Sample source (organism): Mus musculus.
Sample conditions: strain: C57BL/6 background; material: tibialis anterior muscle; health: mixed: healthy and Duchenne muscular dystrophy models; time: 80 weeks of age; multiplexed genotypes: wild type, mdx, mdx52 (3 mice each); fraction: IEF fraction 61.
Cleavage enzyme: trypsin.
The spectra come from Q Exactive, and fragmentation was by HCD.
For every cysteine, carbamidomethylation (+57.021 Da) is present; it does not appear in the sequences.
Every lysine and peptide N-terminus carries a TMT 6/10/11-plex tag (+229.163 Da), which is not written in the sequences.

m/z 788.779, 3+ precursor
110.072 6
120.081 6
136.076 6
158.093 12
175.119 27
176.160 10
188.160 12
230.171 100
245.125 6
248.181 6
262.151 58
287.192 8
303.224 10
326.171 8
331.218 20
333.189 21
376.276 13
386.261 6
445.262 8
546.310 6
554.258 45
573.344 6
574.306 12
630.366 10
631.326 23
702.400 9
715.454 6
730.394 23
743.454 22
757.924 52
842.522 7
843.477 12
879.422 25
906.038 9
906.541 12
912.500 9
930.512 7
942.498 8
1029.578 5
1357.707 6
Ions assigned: imm Y (136.076); y1-NH3 (158.093); y1 (175.119); whole tag (230.171); y2-NH3 (245.125); y2 (262.151); a1 (303.224); int. PLD (326.171); b1 (331.218); b2 (445.262); a3 (546.310); y4 (554.258); b3 (574.306); b4 (631.326); a5 (702.400); b5 (730.394); b10(2+) (743.454); b6 (843.477); y7 (879.422); b13(2+) (906.038); b13(2+)+i (906.541); b7-H2O (912.500); b7 (930.512); b8 (1029.578)
Peptide candidates:
- TNEGVLSVVKPLDYESR, probability 0.99
Chemical formula: C99[13C]8H176N24[15N]2O33; Monoisotopic mass: 2363.3102 Da; Bonds covered: 12 of 16; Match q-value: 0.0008; Protein: Cadherin-15 (Cdh15, P33146); Neutral mass: 2363.315 Da